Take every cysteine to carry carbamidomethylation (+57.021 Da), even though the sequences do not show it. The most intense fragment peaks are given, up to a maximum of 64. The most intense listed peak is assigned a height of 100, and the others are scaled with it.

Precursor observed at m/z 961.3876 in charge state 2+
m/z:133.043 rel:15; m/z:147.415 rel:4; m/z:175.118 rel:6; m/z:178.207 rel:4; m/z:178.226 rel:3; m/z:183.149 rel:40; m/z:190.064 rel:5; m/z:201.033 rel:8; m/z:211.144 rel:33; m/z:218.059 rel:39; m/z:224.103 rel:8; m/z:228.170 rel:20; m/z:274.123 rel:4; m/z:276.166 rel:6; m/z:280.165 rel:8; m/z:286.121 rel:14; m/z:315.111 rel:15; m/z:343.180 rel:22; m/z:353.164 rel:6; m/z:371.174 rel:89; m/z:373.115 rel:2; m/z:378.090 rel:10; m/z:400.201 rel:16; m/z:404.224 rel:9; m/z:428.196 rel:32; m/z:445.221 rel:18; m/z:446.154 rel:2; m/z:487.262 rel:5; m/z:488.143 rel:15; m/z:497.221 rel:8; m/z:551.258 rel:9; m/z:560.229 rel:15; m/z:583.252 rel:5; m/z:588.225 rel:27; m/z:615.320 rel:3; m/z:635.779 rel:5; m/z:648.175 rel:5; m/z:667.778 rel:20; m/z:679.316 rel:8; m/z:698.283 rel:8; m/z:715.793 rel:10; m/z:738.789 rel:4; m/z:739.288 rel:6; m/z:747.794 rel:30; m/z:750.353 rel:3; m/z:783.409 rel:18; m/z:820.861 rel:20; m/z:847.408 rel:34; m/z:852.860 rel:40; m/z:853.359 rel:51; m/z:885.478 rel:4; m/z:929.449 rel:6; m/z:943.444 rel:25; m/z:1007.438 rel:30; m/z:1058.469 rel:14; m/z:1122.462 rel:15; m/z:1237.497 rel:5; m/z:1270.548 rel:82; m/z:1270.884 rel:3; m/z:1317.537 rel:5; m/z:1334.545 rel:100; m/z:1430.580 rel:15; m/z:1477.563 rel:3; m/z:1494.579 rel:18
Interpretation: GCPLCPDDCPAQM[Oxidation]QTR (confidence 99%)
PTMs: oxidation on M13
Elemental formula: C74H120N24O28S4
Mass error: +1.0 ppm
Explained intensity: 86%
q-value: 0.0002
Peak annotations:
| m/z | ion |
|---|---|
| 175.118 | y1 |
| 276.166 | y2 |
| 404.224 | y3 |
| 551.258 | y4 |
| 679.316 | y5 |
| 750.353 | y6 |
| 847.408 | y7 |
| 1007.438 | y8 |
| 1122.462 | y9 |
| 1237.497 | y10 |
| 1334.545 | y11 |
| 667.778 | y11^2 |
| 1494.579 | y12 |
| 747.794 | y12^2 |
| 852.860 | y14^2 |
| 218.059 | b2 |
| 315.111 | b3 |
| 428.196 | b4 |
| 588.225 | b5 |
| 487.262 | y4-CH4SO |
| 615.320 | y5-CH4SO |
| 783.409 | y7-CH4SO |
| 943.444 | y8-CH4SO |
| 1058.469 | y9-CH4SO |
| 1270.548 | y11-CH4SO |
| 635.779 | y11-CH4SO^2 |
| 1430.580 | y12-CH4SO |
| 1477.563 | y12-NH3 |
| 715.793 | y12-CH4SO^2 |
| 738.789 | y12-H2O^2 |
| 820.861 | y14-CH4SO^2 |
| 190.064 | a2 |
| 400.201 | a4 |
| 560.229 | a5 |
| 183.149 | int PL-CO |
| 211.144 | int PL |
| 274.123 | int LC |
| 371.174 | int CPL |
| 373.115 | int CPD |
| 488.143 | int CPDD |
| 583.252 | int PLCPD |
| 698.283 | int PLCPDD |
| 133.043 | imm(C(cam)) |
| 739.288 | y12-H2O^2 isotope |
| 853.359 | y14^2 isotope |

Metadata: Sample details: run type: standard; material: synthetic tryptic peptide pool. The instrument was Orbitrap Fusion ETD, and the fragmentation method was HCD. Material: synthetic peptides.